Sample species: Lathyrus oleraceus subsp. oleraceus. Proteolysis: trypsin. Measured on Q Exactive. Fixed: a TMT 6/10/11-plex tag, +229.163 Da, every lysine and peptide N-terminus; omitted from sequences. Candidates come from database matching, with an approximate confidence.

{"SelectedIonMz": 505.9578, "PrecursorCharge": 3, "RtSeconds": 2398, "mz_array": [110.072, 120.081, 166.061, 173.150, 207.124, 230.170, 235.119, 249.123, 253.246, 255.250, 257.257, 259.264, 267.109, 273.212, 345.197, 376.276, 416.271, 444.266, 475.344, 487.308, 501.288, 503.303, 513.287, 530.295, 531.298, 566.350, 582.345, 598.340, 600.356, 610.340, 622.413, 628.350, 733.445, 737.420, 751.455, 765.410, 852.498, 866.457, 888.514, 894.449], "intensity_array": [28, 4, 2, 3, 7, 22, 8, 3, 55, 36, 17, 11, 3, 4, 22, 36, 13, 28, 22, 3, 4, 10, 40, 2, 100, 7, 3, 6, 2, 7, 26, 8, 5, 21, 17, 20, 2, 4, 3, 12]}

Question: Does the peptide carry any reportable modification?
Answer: No, none to report.

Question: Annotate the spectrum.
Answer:
  110.072 immonium H
  120.081 immonium F
  207.124 internal PH-CO
  230.170 whole tag
  235.119 internal PH
  267.109 internal HE
  345.197 b1
  376.276 y1
  416.271 a2
  444.266 b2
  475.344 y2
  503.303 a3
  513.287 b3-H2O
  531.298 b3
  600.356 a4
  610.340 b4-H2O
  622.413 y3
  628.350 b4
  733.445 y4-H2O
  737.420 a5
  751.455 y4
  765.410 b5
  866.457 a6
  888.514 y5
  894.449 b6

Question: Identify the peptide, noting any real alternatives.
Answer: DVSPHEFVK
Confidence: firm

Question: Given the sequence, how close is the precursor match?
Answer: The mass error is +1.1 ppm, as the calculated m/z is 505.9572.

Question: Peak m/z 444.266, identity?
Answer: Ion: b2. m/z: 444.266. Corresponds to the first 2 residues (DV), charge 1+.

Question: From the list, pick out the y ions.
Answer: y1, y2, y3, y4 and y5.